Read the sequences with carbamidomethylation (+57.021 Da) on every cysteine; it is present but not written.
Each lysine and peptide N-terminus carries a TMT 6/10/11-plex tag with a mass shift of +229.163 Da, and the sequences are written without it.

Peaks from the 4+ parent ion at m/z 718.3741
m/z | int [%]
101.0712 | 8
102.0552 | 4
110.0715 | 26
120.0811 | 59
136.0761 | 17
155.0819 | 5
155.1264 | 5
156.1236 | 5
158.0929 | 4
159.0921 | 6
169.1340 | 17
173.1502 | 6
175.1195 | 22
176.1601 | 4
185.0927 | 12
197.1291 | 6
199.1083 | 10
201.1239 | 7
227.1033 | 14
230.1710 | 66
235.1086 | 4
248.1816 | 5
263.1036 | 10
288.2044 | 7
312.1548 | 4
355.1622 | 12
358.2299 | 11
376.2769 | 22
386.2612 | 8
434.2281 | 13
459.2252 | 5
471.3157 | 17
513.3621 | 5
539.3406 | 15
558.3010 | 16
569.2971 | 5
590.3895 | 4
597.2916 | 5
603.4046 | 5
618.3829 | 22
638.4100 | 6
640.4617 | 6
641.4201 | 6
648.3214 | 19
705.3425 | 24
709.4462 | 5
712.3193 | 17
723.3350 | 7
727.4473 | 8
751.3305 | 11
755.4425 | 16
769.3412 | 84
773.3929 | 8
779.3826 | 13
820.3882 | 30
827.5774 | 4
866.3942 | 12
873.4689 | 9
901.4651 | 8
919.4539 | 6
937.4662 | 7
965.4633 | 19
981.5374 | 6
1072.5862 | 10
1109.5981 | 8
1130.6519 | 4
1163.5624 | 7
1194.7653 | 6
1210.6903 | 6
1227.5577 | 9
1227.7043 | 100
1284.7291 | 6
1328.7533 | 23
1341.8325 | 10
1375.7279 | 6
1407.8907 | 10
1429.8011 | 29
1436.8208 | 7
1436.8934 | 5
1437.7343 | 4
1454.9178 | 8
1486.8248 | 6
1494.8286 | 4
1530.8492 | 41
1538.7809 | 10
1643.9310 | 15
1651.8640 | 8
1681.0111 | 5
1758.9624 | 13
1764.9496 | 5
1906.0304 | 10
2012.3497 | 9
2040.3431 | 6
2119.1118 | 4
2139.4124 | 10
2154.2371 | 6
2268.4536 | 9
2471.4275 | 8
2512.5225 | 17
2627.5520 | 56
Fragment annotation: 175.1195: y1 +R, 558.3010: y6, 773.3929: y9 +GGT, 1130.6519: y10 +K, 1227.7043: y11 +P, 1328.7533: y12 +T, 1429.8011: y13 +T, 1530.8492: y14 +T, 1643.9310: y15 +L, 1758.9624: y16 +D, 1906.0304: y17 +F, 434.2281: b2 +GM(+15.99), 597.2916: b3 +Y, 712.3193: b4 +D, 769.3412: b5 +G, 866.3942: b6 +P, 965.4633: b7 +V, 1227.5577: b9 +FD, 158.0929: y1-NH3, 648.3214: b4-CH4SO, 705.3425: b5-CH4SO, 751.3305: b5-H2O, 901.4651: b7-CH4SO, 1163.5624: b9-CH4SO, 569.2971: a3, 937.4662: a7, 155.0819: internal GP, 169.1340: internal PV-CO, 197.1291: internal PV, 199.1083: internal TP, 235.1086: internal FD-CO, 263.1036: internal FD, 459.2252: internal PVFD, 120.0811: immonium F, 136.0761: immonium Y, 230.1710: intact tag
Best match: GM(+15.99)YDGPVFDLTTTPKGGTPAGSAR (confidence 0.99)
Mods: oxidation on M2
Molecular formula: C120[13C]8H202N30[15N]2O40S
Calculated monoisotopic mass: 2869.4686 Da
Precursor mass error: -0.5 ppm
Order not fixed by the main ion series: G1-M2, G16-T18, P19-A23

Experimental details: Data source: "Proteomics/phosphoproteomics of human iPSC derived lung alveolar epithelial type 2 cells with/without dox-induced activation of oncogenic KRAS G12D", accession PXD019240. Sample organism: Homo sapiens. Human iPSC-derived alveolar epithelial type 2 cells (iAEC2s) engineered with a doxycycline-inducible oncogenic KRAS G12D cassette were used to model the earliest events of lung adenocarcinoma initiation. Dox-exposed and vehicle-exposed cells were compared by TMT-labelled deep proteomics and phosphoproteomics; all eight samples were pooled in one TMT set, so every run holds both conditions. Experimental condition: strain: iPSC line with NKX2-1 GFP and SFTPC tdTomato reporters; material: iPSC-derived alveolar epithelial type 2 cells; genotype: doxycycline-inducible KRAS G12D in AAVS1; extract: whole proteome; tmt mix: doxycycline vs vehicle. Proteins were subjected to digestion with trypsin. Mass spectrometer: Q Exactive HF-X. The peak lists were processed by MaxQuant, which moves fragments of known charge to their 1+ m/z.